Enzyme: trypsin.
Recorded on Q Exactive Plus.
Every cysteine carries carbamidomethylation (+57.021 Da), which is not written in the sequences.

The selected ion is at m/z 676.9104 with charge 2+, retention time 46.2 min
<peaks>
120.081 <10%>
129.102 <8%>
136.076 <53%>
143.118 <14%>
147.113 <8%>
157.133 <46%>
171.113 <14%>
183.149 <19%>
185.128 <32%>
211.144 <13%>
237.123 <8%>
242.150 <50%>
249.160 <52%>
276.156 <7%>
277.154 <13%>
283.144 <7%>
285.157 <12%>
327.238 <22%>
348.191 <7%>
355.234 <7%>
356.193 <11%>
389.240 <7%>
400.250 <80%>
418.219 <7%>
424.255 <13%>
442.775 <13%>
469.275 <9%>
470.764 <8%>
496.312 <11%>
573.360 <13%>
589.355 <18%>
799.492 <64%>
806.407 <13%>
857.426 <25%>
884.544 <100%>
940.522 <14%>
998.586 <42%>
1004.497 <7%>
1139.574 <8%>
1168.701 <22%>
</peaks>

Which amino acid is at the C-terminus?
Lysine, K.

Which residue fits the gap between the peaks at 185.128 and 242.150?
The interval measures 57.022 and matches glycine (G), residue mass 57.021.

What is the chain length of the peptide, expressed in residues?
It has 13 residues.

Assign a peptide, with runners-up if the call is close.
ALGLNPTLALIEK - 0.99

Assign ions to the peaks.
147.113 [y1+], 276.156 [y2+], 389.240 [y3+], 573.360 [y5+], 884.544 [y8+], 442.775 [y8++], 998.586 [y9+], 1168.701 [y11+], 185.128 [b2+], 242.150 [b3+], 355.234 [b4+], 469.275 [b5+], 129.102 [y1-H2O+], 157.133 [a2+], 327.238 [a4+], 143.118 [int LG-CO], 171.113 [int LG], 285.157 [int GLN], 496.312 [int PTLAL]

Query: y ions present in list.
y1, y2, y3, y5, y8, y9 and y11.